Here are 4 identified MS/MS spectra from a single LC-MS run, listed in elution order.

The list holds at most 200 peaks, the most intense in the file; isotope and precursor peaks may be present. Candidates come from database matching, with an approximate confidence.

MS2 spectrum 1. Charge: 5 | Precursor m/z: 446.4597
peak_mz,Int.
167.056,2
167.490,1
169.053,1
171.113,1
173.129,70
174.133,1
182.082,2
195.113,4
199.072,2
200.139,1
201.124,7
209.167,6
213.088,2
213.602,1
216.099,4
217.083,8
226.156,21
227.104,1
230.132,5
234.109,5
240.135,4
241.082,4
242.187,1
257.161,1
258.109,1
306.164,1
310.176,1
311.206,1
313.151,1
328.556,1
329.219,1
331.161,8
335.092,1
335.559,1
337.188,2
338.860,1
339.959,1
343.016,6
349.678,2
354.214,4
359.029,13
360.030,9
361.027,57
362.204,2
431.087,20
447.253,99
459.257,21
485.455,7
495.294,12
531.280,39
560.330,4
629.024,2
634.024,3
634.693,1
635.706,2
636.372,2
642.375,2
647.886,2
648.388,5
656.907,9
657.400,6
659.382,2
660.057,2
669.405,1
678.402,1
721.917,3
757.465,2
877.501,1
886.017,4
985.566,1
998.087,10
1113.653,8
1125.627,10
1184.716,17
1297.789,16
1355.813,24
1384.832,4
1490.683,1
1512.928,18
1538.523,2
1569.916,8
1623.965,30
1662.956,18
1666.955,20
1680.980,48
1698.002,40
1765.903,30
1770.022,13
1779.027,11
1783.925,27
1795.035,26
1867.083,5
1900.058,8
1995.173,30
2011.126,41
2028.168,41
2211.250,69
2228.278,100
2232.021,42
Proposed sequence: SLKSDKKRKLEAKQEPKQS (near certain)
Fragment assignments:
a2+: 173.13
a2+ M+1: 174.13
AK internal: 200.14
b2+: 201.12
y2-H2O+: 216.10
y2-NH3+: 217.08
PK internal: 226.16
EP internal: 227.10
y4++: 230.13
y2+: 234.11
LK internal: 242.19
KQ internal: 257.16
QE internal: 258.11
b3-H2O+: 311.21
KSD-H2O internal: 313.15
b3+: 329.22
KSD internal: 331.16
y6-H2O++: 349.68
PKQ internal: 354.21
y3+: 362.20
y4+: 459.26
b5+: 531.28
y16+++: 634.02
b11++: 657.40
b17++: 998.09
b12+: 1384.83
b13+: 1512.93
y13+: 1569.92
b14-NH3+: 1623.97
y14-NH3+: 1680.98
y14+: 1698.00
b15+: 1770.02
y15-H2O+: 1795.04
b16+: 1867.08
y16+: 1900.06
b17+: 1995.17
y17-NH3+: 2011.13
y17+: 2028.17
precursor+: 2228.28

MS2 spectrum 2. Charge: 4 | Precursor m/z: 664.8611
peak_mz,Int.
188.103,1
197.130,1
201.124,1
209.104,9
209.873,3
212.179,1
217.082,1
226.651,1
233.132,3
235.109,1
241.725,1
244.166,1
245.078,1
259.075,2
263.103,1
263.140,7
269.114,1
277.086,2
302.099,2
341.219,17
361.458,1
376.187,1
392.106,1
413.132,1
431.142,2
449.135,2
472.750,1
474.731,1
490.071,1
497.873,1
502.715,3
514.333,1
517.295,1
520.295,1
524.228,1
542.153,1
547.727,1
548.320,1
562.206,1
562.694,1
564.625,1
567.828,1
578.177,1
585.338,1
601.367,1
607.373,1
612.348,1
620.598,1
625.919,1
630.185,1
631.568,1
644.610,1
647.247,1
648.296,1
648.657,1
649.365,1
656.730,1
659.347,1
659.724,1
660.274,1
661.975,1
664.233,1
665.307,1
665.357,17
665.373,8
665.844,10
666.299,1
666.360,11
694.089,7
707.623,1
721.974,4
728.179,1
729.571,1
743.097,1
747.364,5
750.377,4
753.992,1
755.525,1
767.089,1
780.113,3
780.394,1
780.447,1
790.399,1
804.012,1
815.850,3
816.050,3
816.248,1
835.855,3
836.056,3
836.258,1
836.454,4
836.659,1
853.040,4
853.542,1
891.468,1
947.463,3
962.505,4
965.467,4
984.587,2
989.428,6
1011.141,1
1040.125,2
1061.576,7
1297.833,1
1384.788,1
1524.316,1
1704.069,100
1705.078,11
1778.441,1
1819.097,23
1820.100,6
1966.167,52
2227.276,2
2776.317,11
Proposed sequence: [Acetyl]-SGDEM[Oxidation]IFDPTMSKKKKKKKKPF (very likely)
Fragment assignments:
DE-CO internal: 217.08
FD-CO internal: 235.11
DE internal: 245.08
EM[Oxidation]-H2O internal: 259.08
FD internal: 263.10
y2+: 263.14
EM[Oxidation] internal: 277.09
b3+: 302.10
IFD internal: 376.19
b4-H2O+: 413.13
b4+: 431.14
GDEM[Oxidation] internal: 449.14
b5+: 578.18
y13++: 804.01
y17++: 1040.13
y14+: 1704.07
y14+ M+1: 1705.08
y15+: 1819.10
y15+ M+1: 1820.10
y16+: 1966.17

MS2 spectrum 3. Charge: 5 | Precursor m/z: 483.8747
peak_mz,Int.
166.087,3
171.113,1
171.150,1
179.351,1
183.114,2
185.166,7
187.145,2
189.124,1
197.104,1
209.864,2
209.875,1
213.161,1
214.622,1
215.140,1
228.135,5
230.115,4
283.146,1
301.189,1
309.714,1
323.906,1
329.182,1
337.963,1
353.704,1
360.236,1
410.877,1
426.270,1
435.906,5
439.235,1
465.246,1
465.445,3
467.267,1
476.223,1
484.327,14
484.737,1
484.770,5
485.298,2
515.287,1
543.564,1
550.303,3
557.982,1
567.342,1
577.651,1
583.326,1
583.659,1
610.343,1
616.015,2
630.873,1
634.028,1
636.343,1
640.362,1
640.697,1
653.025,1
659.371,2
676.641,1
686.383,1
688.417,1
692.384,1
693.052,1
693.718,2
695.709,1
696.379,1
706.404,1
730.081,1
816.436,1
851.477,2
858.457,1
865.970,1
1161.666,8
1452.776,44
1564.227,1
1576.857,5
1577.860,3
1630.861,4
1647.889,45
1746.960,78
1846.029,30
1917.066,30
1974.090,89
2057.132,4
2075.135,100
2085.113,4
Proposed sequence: GAVITGAVVAAVMWRRKSSDRKG (very likely)
Fragment assignments:
AV internal: 171.11
VI-CO internal: 185.17
IT-CO internal: 187.15
VI internal: 213.16
IT internal: 215.14
b3+: 228.14
TGA internal: 230.12
TGAV internal: 329.18
y3+: 360.24
y8++: 467.27
y16+++: 616.02
y19+++: 692.38
y20+++: 730.08
b22-H2O++: 1161.67
y13+: 1576.86
y13+ M+1: 1577.86
y14-NH3+: 1630.86
y14+: 1647.89
y15+: 1746.96
y16+: 1846.03
y17+: 1917.07
y18+: 1974.09
y19-H2O+: 2057.13
y19+: 2075.14

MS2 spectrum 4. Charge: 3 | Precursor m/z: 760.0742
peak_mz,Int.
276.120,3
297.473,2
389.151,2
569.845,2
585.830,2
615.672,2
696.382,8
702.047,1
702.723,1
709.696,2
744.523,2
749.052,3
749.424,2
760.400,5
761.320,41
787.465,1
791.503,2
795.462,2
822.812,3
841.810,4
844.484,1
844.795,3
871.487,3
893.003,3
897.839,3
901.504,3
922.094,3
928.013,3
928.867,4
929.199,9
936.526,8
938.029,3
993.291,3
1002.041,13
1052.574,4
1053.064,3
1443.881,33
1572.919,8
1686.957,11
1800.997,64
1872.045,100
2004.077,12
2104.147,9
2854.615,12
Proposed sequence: SSTMANNEGLFSLVARKLSRP (very likely)
Fragment assignments:
b3+: 276.12
b4-H2O+: 389.15
y19+++: 702.05
y17-NH3++: 928.01
y17++: 936.53
y18++: 1002.04
y19++: 1052.57
y13+: 1443.88
y14+: 1572.92
y15+: 1686.96
y16+: 1801.00
y17+: 1872.05
y19+: 2104.15

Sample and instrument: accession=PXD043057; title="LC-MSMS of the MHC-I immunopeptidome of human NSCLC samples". In terms of species, the sample is from Homo sapiens. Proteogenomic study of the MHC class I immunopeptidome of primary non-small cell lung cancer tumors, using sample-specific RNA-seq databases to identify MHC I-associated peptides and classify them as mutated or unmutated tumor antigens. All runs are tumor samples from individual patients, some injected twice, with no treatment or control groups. The sample: material: lung tumor tissue; clinical group: non-small cell lung carcinoma; extract: MHC class I immunoprecipitation (W6/32), eluted peptides. The analysis was done without digesting the sample with a protease. Run on orbitrap.